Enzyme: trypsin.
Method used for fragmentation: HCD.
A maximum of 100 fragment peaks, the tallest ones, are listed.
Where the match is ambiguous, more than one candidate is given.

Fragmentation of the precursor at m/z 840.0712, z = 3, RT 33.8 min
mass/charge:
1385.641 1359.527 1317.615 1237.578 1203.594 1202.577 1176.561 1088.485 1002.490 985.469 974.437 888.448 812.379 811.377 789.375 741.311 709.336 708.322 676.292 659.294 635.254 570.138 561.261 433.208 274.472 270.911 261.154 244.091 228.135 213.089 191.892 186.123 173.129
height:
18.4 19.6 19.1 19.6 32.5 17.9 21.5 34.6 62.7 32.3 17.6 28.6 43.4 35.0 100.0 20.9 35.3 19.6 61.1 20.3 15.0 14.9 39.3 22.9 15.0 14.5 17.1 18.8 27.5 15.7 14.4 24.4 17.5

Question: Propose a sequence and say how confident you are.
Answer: MNSIDHIYNIDSLNVIDQGNDK 0.99

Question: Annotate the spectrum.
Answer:
m/z 789.375: y7
m/z 1002.490: y9
m/z 676.292: y6
m/z 561.261: y5
m/z 811.377: b7
m/z 1088.485: b9
m/z 985.469: y9-NH3
m/z 888.448: y8
m/z 228.135: internal NI
m/z 433.208: y4
m/z 1317.615: y12
m/z 244.091: internal DQ
m/z 1385.641: b12-H2O
m/z 1202.577: y11
m/z 974.437: b8

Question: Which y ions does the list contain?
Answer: y4, y5, y6, y7, y8, y9, y11 and y12.

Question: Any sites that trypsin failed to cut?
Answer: Missed sites: 0.